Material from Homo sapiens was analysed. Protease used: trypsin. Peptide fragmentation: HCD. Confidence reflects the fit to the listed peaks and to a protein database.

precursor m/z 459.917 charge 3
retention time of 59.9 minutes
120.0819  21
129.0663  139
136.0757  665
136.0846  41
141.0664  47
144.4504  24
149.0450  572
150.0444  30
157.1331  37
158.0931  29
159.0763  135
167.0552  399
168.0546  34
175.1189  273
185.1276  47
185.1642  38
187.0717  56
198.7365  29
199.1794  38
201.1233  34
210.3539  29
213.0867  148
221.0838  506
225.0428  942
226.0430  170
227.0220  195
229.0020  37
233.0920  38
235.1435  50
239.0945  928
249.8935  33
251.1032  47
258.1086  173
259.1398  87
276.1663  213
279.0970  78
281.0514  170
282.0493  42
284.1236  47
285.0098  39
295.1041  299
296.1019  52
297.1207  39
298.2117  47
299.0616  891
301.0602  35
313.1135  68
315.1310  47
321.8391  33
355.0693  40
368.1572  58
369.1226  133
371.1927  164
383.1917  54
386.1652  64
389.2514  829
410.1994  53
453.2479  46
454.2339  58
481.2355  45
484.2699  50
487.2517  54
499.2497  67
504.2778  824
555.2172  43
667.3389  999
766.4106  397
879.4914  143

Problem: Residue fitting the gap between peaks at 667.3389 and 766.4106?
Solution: Difference 99.0717, in line with valine (V) (residue mass 99.0684).

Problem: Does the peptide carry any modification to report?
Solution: Yes, this peptide carries deamidation on N3.

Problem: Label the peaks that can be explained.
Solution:
175.1189 → y1 +R
276.1663 → y2 +T
389.2514 → y3 +I
504.2778 → y4 +D
667.3389 → y5 +Y
766.4106 → y6 +V
879.4914 → y7 +L
129.0663 → b2 +GA
315.1310 → b4 +N[Deamidated]A
386.1652 → b5 +A
499.2497 → b6 +L
158.0931 → y1-NH3
259.1398 → y2-NH3
487.2517 → y4-NH3
297.1207 → b4-H2O
368.1572 → b5-H2O
481.2355 → b6-H2O
157.1331 → int(AL-CO)
159.0763 → int(AN[Deamidated]-CO)
185.1276 → int(AL)
187.0717 → int(AN[Deamidated])
251.1032 → int(YD-CO)
258.1086 → int(AN[Deamidated]A)
279.0970 → int(YD)
298.2117 → int(ALL)
371.1927 → int(N[Deamidated]AAL)
136.0757 → imm(Y)

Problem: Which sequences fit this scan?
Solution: GAN[Deamidated]AALLVYDITR 99%

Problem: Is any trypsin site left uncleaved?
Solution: No.